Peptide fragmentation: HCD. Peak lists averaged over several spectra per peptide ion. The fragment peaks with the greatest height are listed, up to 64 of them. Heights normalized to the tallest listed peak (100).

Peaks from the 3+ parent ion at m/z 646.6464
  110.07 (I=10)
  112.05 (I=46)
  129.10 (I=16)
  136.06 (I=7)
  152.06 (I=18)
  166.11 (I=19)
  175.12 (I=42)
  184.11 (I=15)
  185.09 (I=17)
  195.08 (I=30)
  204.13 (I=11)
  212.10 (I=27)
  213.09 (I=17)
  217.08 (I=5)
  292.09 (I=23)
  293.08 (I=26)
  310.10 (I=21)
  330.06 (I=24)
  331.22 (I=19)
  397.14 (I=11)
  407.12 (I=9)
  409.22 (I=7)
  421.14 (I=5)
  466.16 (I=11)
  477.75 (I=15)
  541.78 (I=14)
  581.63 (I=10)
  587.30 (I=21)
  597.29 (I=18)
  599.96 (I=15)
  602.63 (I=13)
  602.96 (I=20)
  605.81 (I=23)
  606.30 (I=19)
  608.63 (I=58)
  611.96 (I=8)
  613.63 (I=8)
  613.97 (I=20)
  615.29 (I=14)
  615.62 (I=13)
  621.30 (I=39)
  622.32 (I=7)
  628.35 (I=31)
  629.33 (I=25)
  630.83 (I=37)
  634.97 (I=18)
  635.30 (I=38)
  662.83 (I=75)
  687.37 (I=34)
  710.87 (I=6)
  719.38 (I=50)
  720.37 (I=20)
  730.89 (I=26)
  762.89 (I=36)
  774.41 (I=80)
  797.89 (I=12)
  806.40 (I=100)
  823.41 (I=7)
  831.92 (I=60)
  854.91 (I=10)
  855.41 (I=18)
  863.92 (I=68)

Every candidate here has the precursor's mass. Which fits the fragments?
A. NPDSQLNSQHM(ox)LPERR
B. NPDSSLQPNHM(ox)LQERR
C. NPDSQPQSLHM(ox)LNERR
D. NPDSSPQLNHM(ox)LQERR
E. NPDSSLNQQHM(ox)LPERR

E - NPDSSLNQQHM(ox)LPERR. The matched b and y ions number 10 for A, 9 for B, 8 for C, 8 for D and 13 for E.

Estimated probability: 99%
Annotation: 110.07 (Imm-H), 166.11 (y2²⁺), 175.12 (y1), 184.11 (a2), 185.09 (internal-PD-CO), 195.08 (b2-NH3), 212.10 (b2), 213.09 (internal-PD), 310.10 (b3-NH3), 331.22 (y2), 397.14 (b4-NH3), 409.22 (y6²⁺), 477.75 (y7²⁺), 541.78 (y8²⁺), 597.29 (y9-NH3²⁺), 605.81 (y9²⁺), 606.30 (y9²⁺+i), 608.63 (y15³⁺), 630.83 (y10-CH4SO²⁺), 662.83 (y10²⁺), 687.37 (y11-CH4SO²⁺), 710.87 (y11-NH3²⁺), 719.38 (y11²⁺), 730.89 (y12-CH4SO²⁺), 762.89 (y12²⁺), 774.41 (y13-CH4SO²⁺), 797.89 (y13-NH3²⁺), 806.40 (y13²⁺), 831.92 (y14-CH4SO²⁺), 854.91 (y14-H2O²⁺), 855.41 (y14-NH3²⁺), 863.92 (y14²⁺)